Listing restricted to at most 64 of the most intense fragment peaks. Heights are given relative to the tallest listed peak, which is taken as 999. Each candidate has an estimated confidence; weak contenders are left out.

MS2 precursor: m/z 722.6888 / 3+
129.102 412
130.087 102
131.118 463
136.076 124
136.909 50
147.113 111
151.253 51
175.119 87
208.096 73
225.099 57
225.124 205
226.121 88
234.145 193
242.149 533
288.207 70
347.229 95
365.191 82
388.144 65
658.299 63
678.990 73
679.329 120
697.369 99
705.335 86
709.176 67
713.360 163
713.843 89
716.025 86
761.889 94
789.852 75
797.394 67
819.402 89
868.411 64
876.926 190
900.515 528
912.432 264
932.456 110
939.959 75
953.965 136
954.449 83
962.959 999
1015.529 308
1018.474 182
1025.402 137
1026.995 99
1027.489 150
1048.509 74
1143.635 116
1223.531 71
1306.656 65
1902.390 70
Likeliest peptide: LQTAS(+27.99)DESYKDPTNIQLSK [90%]
Modified residues: formylation on S5; Chemical formula: C92H148N24O36; Precursor error: -2.0 ppm; Intensity explained: 68%; Backbone bonds with an ion: 14 of 18; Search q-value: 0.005; Observed mass: 2165.045 Da; Order not shown by the fragments: S8-Y9, P12-N14, I15-Q16
Labelled peaks:
y1-H2O: 129.102
y1-NH3: 130.087
imm. Y: 136.076
y1: 147.113
b2-NH3: 225.124
y2: 234.145
b2: 242.149
y3: 347.229
y12++: 697.369
y13++: 761.889
b14++: 789.852
y14++: 819.402
y15-NH3++: 868.411
y15++: 876.926
y8: 900.515
y16++: 912.432
y17-H2O++: 953.965
y17-NH3++: 954.449
y17++: 962.959
y9: 1015.529
y18-NH3++: 1018.474
y18++: 1026.995
y18++ iso1: 1027.489
y10: 1143.635

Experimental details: Species listed for the study: Homo sapiens and Mus musculus. The sample: strain: C57BL/6; material: cerebellum; genotype: Sacs knockout; extract: whole tissue lysate (8 M urea); method: Orbitrap Exploris 480. The peptides come from proteins digested with trypsin. The data were collected using HCD fragmentation.